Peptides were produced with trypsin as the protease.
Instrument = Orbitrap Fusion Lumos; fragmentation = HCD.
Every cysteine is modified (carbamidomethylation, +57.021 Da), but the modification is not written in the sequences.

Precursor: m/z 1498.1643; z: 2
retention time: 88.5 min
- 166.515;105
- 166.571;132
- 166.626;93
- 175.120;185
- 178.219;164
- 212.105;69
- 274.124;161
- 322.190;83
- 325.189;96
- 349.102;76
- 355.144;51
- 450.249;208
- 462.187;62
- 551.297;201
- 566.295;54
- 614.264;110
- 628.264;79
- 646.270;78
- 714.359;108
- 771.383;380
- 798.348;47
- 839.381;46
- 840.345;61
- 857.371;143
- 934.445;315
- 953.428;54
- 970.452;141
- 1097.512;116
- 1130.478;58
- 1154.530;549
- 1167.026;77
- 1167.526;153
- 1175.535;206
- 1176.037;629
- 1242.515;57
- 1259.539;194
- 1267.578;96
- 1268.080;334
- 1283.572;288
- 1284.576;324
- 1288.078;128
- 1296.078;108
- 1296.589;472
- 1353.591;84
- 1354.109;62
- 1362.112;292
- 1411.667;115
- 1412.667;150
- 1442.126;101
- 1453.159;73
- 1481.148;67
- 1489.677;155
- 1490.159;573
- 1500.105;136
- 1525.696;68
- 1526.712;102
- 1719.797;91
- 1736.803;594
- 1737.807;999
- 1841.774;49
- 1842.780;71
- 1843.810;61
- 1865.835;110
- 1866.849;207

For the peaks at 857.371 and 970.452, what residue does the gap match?
It works out to 113.081, which fits leucine or isoleucine (L/I) (residue mass 113.084).

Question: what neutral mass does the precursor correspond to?
Subtract 1.00728 from the m/z and multiply the result by 2: 2994.314 Da.

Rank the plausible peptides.
1. LCMGPSPNLCEPNNKEGYYGYTGAFR, confident

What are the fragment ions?
- y1, 175.120
- PN internal, 212.105
- b2, 274.124
- y2, 322.190
- PNL internal, 325.189
- CMG internal, 349.102
- y4, 450.249
- b4, 462.187
- y5, 551.297
- PNLCE internal, 614.264
- b6-18, 628.264
- b6, 646.270
- y6, 714.359
- y7, 771.383
- b8-17, 840.345
- b8, 857.371
- y8, 934.445
- b9-17, 953.428
- b9, 970.452
- y9, 1097.512
- b10, 1130.478
- y10, 1154.530
- y20-17^2+, 1167.026
- y20-17^2+ M+1, 1167.526
- y20^2+, 1175.535
- b11-17, 1242.515
- b11, 1259.539
- y22^2+, 1267.578
- y11, 1283.572
- y11 M+1, 1284.576
- y23^2+, 1296.078
- y12, 1411.667
- y12 M+1, 1412.667
- precursor-17^2+, 1489.677
- y13, 1525.696
- y13 M+1, 1526.712
- y15-17, 1719.797
- y15, 1736.803
- y15 M+1, 1737.807
- b16, 1841.774
- b16 M+1, 1842.780
- y16, 1865.835
- y16 M+1, 1866.849